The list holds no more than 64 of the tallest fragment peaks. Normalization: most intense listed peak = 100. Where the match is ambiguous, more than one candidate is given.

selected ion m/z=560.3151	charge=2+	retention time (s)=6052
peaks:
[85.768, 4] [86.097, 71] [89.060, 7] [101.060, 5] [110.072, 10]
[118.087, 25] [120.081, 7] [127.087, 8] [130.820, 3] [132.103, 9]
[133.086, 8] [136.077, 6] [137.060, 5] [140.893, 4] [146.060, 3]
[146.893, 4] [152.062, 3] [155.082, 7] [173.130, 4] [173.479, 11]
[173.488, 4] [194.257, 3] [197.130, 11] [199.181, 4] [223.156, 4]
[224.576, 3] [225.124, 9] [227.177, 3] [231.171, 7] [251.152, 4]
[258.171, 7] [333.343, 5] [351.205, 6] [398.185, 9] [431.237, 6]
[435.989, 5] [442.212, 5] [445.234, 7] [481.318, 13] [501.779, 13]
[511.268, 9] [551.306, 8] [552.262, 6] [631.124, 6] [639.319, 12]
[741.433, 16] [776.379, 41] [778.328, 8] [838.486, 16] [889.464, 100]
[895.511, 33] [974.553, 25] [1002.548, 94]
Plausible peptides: {"[Gln->pyro-Glu]-QLGPPYHILV": "99%"}
Calculated mass: 1118.6124 Da
Cleavages seen: 7 of 9
Protein match: rRNA-processing protein FCF1 homolog (FCF1, Q9Y324)
Precursor neutral mass: 1118.616 Da
Stretches of unproven order: Q1-L2, P5-Y6
Fragment assignments: 86.097 imm. L/I, 110.072 imm. H, 118.087 y1, 127.087 int. GP-CO, 136.077 imm. Y, 155.082 int. GP, 197.130 a2, 199.181 int. IL-CO, 223.156 int. HI-CO, 225.124 b2, 227.177 int. IL, 231.171 y2, 251.152 int. HI, 398.185 int. PYH, 445.234 b8++, 481.318 y4, 501.779 b9++, 511.268 int. PYHI, 551.306 parent-H2O++, 639.319 b6, 741.433 y6, 776.379 b7, 838.486 y7, 889.464 b8, 895.511 y8, 974.553 a9, 1002.548 b9

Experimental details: organism=Homo sapiens. Experimental condition: run type: fraction series; strain: SK-N-MC expressing HLA-A*02:01; material: cells; health: Ewing sarcoma; treatment: untreated; extract: HLA class I peptides (bb7.2 immunoprecipitation); fraction: 8. The experiment did not involve protease digestion of the sample. Spectrometer: Orbitrap Fusion.